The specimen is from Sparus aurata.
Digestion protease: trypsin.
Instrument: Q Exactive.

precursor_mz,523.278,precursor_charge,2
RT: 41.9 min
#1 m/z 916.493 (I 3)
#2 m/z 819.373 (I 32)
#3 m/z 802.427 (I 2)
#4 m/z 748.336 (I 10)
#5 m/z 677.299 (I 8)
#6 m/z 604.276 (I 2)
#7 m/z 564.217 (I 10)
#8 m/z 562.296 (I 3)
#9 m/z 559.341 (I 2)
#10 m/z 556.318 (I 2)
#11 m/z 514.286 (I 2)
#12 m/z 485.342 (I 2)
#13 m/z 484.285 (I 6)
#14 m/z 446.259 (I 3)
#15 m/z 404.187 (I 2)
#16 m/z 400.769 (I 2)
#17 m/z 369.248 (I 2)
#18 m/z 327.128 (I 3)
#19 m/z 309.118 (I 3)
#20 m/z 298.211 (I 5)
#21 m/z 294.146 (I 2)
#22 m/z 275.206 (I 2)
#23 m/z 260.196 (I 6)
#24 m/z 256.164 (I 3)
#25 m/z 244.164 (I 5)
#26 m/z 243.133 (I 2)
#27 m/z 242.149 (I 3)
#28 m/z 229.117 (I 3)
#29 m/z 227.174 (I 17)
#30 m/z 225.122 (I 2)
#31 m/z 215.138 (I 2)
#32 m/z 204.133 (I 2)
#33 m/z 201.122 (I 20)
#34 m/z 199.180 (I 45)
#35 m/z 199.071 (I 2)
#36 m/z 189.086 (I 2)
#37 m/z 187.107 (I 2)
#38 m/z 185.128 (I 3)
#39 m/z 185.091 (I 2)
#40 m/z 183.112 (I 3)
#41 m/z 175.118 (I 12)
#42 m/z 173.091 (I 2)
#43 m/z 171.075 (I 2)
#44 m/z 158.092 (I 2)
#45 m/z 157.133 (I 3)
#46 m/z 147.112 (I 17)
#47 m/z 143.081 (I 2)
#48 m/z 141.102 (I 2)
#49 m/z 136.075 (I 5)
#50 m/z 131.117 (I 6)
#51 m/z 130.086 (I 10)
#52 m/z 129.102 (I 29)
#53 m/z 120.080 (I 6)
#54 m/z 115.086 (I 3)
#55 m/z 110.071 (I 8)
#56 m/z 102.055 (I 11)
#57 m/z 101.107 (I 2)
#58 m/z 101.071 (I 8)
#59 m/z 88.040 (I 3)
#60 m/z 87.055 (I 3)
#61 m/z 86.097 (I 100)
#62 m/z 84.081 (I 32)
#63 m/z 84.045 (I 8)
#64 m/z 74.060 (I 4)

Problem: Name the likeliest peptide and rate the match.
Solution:
* LIAAIC[Carbamidomethyl]NDR [0.99]

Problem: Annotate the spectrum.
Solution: 86.097: immonium L/I, 87.055: immonium N, 88.040: immonium D, 115.086: int(AA-CO), 143.081: int(AA), 157.133: int(IA-CO), 158.092: y1-NH3, 175.118: y1, 185.128: int(IA), 199.180: a2, 227.174: b2, 256.164: int(IAA), 298.211: b3, 369.248: b4, 404.187: y3, 564.217: y4, 677.299: y5, 748.336: y6, 819.373: y7